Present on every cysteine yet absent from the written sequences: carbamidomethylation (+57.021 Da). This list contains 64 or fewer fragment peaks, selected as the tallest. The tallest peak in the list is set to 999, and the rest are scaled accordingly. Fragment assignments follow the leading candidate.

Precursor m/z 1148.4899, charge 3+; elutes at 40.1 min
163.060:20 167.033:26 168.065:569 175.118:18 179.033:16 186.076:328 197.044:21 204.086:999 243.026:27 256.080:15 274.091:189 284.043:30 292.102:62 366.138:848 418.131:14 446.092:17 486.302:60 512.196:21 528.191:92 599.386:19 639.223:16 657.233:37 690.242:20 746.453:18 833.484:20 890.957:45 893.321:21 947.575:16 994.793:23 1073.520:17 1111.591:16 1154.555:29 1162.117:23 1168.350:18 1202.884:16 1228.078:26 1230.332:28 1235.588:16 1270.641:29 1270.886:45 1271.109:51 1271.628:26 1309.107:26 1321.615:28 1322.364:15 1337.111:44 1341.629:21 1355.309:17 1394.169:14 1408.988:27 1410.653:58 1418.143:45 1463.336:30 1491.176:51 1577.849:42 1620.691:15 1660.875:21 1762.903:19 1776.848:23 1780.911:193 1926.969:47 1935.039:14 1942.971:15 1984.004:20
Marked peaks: 204.09 HexNAc oxonium, 366.14 HexHexNAc oxonium, 168.07 HexNAc-2H2O oxonium, 186.08 HexNAc-H2O oxonium, 1780.91 Y1, 528.19 Hex2HexNAc oxonium, 486.30 y4, 890.96 Y1++, 1154.56 Y4++, 833.48 y7, 1984.00 Y2, 599.39 y5, 746.45 y6, 175.12 y1, 1073.52 Y3++
Potential peptides: {"MIENGSLSFLPTLR, glycosylated (about 1865 Da of glycan, composition uncertain), taking the precursor as the M+1 isotope peak": 0.90}
Precursor neutral mass: 3442.448 Da

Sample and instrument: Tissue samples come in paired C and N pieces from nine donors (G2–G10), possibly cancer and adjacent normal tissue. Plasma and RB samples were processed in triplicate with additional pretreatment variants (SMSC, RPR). Protease: trypsin. Fragmentation by HCD.